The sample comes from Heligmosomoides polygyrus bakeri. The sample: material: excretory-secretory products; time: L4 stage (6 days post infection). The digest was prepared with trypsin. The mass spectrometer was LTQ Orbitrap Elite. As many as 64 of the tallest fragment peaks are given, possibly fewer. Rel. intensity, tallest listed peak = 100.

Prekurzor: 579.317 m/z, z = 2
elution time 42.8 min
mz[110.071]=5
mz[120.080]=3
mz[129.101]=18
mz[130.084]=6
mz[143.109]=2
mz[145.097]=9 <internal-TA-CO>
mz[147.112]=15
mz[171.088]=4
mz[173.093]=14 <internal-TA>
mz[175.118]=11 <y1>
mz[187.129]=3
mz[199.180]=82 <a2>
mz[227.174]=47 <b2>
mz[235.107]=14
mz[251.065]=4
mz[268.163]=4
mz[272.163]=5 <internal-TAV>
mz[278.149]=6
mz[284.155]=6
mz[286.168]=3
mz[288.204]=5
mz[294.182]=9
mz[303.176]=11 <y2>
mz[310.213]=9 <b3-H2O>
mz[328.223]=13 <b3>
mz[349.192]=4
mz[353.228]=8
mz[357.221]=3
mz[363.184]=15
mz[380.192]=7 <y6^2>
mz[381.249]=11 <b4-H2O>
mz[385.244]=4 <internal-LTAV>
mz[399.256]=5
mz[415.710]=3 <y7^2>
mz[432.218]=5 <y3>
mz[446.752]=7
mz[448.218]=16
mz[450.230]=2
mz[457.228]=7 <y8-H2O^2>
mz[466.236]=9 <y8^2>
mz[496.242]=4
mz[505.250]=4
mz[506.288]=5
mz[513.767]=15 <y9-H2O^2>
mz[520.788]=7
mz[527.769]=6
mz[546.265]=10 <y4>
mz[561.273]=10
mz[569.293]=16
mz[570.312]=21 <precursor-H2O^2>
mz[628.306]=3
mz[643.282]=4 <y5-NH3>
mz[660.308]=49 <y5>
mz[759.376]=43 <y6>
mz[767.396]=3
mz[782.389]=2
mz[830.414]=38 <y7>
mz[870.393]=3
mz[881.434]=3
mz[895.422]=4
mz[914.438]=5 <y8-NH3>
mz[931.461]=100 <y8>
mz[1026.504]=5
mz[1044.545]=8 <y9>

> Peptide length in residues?
Residues: 10.

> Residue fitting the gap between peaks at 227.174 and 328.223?
A difference of 101.049 is observed; it matches threonine (T), residue mass 101.048.

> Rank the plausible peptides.
LLTAVNNEQR
Probability correct: 99%

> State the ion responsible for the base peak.
The peak at m/z 931.461 comes from y8, that is, the last 8 residues (TAVNNEQR), charge 1+.

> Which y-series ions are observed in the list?
y1, y2, y3, y4, y5, y6, y7, y8 and y9.

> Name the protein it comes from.
PUM-HD domain-containing protein (HPBE_LOCUS25471, A0A183GS02), residues 38 to 47.